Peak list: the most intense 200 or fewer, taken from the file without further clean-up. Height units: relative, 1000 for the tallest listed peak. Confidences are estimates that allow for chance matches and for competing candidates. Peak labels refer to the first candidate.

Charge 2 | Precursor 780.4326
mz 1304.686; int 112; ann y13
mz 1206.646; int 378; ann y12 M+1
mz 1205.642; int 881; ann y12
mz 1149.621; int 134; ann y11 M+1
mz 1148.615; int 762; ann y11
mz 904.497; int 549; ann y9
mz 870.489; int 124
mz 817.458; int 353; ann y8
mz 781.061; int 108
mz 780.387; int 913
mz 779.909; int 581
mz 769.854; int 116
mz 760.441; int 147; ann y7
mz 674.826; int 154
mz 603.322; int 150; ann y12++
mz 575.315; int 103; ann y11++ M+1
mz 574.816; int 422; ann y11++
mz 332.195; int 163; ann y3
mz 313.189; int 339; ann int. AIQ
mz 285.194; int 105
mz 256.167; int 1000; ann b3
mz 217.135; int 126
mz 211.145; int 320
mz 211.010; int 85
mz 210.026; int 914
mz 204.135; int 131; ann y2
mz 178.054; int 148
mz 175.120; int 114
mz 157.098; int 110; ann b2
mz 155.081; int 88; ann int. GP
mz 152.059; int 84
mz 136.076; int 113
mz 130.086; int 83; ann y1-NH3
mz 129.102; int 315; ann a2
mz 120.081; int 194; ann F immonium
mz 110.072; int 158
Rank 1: VGVVGPFSGPFAIQGK
Confidence: favoured, 75%
Alternatives: VGVVGPFSGPFALQGK, outside chance, 20%
I/L variants: identical fragment masses.
Neutral mass: 1558.851 Da

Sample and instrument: The digesting enzyme was trypsin. Source instrument: Q Exactive.